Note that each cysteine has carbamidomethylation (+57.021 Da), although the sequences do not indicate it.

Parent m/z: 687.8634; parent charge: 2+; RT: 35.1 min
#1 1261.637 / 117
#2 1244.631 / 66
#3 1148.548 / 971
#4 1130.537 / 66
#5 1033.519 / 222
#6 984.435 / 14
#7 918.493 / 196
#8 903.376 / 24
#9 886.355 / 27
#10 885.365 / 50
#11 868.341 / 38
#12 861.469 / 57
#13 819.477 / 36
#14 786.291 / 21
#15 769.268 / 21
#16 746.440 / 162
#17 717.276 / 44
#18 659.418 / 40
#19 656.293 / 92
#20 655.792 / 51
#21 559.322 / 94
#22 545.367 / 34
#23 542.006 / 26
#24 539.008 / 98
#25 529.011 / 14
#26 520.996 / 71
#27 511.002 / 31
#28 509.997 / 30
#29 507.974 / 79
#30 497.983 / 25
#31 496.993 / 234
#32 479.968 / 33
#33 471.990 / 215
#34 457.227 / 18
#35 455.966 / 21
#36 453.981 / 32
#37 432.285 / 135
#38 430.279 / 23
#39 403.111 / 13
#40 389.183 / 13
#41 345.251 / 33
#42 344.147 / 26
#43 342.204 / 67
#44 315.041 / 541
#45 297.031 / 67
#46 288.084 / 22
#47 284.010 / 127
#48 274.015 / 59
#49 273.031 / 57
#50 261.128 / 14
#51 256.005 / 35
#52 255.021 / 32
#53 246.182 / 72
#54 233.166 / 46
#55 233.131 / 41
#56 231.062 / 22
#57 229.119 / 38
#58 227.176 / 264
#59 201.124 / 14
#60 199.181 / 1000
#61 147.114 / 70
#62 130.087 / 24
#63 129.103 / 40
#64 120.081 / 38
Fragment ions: [(147.114, "y1 +K"), (246.182, "y2 +V"), (345.251, "y3 +V"), (432.285, "y4 +S"), (545.367, "y5 +L"), (659.418, "y6 +N"), (746.440, "y7 +S"), (861.469, "y8 +D"), (918.493, "y9 +G"), (1033.519, "y10 +D"), (1148.548, "y11 +D"), (1261.637, "y12 +I"), (227.176, "b2 +II"), (342.204, "b3 +D"), (457.227, "b4 +D"), (129.103, "y1-H2O"), (130.087, "y1-NH3"), (1130.537, "y11-H2O"), (199.181, "a2"), (201.124, "internal LS"), (229.119, "internal ID"), (231.062, "internal DD"), (288.084, "internal DDG"), (344.147, "internal IDD"), (403.111, "internal DDGD")]
Peptide call: IIDDGDSNLSVVK (confidence 99%)
Elemental formula: C58H99N15O23; Calculated monoisotopic mass: 1373.7038 Da; Explained intensity: 59%; Cleavages seen: 12 of 12; Order taken from the database: none

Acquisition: Organism(s): Homo sapiens. Digestion enzyme: trypsin. Fragment ions were generated by HCD.